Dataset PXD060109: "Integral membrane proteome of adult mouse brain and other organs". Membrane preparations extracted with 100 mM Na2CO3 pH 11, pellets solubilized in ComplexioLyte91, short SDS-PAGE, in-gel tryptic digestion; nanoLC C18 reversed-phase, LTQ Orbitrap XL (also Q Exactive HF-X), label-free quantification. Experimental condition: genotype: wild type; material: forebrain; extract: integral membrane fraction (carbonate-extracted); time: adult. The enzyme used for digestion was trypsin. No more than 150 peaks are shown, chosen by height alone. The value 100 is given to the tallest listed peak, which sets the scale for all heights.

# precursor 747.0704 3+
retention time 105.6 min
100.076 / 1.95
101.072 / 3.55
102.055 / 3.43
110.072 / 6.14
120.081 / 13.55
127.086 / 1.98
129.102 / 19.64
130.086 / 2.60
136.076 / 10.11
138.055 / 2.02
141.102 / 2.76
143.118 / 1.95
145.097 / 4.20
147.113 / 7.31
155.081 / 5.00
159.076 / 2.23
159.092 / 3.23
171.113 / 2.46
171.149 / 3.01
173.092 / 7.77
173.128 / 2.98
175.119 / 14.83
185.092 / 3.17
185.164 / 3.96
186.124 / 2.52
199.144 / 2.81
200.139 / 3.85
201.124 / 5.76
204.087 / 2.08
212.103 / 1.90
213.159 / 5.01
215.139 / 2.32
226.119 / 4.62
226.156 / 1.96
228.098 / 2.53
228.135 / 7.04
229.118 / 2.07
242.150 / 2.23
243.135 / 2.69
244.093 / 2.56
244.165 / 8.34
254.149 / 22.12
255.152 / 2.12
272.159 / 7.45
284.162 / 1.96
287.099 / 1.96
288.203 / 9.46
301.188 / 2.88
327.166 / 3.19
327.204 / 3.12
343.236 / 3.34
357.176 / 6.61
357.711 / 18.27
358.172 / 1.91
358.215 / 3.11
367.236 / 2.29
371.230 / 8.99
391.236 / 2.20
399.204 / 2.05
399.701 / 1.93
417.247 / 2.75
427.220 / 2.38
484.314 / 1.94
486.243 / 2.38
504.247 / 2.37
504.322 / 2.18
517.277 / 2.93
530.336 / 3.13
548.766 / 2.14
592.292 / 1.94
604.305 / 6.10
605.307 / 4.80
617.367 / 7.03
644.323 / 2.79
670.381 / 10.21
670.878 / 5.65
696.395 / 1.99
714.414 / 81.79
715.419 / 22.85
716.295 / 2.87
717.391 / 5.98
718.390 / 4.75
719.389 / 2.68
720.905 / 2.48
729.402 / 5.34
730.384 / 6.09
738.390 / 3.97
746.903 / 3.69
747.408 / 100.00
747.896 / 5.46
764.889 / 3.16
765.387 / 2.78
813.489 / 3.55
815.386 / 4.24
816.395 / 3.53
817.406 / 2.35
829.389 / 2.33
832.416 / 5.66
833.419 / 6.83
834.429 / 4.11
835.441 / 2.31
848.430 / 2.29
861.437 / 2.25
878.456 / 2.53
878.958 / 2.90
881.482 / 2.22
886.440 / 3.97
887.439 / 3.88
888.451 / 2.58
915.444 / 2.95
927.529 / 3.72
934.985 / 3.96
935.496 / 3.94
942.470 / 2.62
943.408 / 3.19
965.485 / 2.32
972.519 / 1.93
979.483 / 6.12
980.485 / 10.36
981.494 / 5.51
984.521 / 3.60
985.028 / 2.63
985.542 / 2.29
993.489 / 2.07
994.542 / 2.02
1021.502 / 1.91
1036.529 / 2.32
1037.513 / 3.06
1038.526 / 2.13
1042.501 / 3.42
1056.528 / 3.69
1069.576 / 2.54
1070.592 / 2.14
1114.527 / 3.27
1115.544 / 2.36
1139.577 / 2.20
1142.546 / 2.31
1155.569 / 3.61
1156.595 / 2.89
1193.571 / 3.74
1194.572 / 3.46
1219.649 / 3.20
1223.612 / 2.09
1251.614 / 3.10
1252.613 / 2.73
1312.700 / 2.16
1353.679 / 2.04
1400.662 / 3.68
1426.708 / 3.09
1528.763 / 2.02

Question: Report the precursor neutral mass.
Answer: By the relation M = (m/z − 1.00728) × 3, M is 2238.189 Da.

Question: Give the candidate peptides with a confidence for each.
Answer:
#1 ATVVLNIKDENDNVPSIEIR, probability 99%

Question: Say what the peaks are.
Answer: 102.055 [imm E]; 145.097 [a2]; 155.081 [b2-H2O]; 171.149 [int VV-CO]; 173.092 [b2]; 173.128 [int TV-CO]; 175.119 [y1]; 185.092 [int PS]; 185.164 [int VL-CO]; 199.144 [int VV]; 200.139 [int LN-CO]; 201.124 [int TV]; 213.159 [int VL]; 215.139 [int IE-CO]; 228.135 [int LN]; 243.135 [int IE]; 244.093 [int EN]; 244.165 [a3]; 254.149 [b3-H2O]; 255.152 [b3-H2O 13C]; 272.159 [b3]; 284.162 [int VPS]; 288.203 [y2]; 327.204 [int VLN]; 343.236 [a4]; 357.711 [y6²⁺]; 358.215 [y6²⁺ 13C]; 371.230 [b4]; 417.247 [y3]; 427.220 [int PSIE]; 484.314 [b5]; 530.336 [y4]; 617.367 [y5]; 696.395 [y6-H2O]; 714.414 [y6]; 715.419 [y6 13C]; 764.889 [y13²⁺]; 765.387 [y13²⁺ 13C]; 813.489 [y7]; 878.456 [y15²⁺]; 878.958 [y15²⁺ 13C]; 927.529 [y8]; 934.985 [y16²⁺]; 984.521 [y17²⁺]; 985.028 [y17²⁺ 13C]; 1139.577 [y10-NH3]; 1156.595 [y10]; 1312.700 [b12]; 1400.662 [y12]; 1426.708 [b13]; 1528.763 [y13]

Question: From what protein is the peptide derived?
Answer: Protocadherin 7 (Pcdh7, A0A0A6YY83), residues 399 to 418.